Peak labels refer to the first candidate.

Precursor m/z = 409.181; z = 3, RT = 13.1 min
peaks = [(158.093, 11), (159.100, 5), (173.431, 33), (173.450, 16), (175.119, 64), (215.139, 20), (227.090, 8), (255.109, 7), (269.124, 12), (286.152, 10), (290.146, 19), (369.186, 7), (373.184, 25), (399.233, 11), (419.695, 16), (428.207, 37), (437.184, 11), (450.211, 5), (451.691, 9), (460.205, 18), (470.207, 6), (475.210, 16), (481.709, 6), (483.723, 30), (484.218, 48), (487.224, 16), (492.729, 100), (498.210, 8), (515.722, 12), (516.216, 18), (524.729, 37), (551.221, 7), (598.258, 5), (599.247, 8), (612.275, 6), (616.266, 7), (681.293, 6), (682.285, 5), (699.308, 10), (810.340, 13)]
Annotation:
175.119 → y1
290.146 → y2
437.184 → y3
551.221 → y4
399.233 → b3
158.093 → y1-NH3
373.184 → y3-CH4SO
487.224 → y4-CH4SO
616.266 → y5-CH4SO
215.139 → a2
Rank 1: LERM(+15.99)ENM(+15.99)DR
Estimated confidence: 0.99
Formula: C46H80N16O19S2
Intensity explained: 27%
Cleavages seen: 5 of 8
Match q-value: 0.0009
Order not shown by the fragments: L1-R3, M4-E5

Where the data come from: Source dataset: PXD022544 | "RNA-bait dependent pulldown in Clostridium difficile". The sample material stems from Clostridioides difficile 630. enzyme=trypsin. Spectra were acquired by HCD fragmentation; the instrument was Orbitrap Fusion.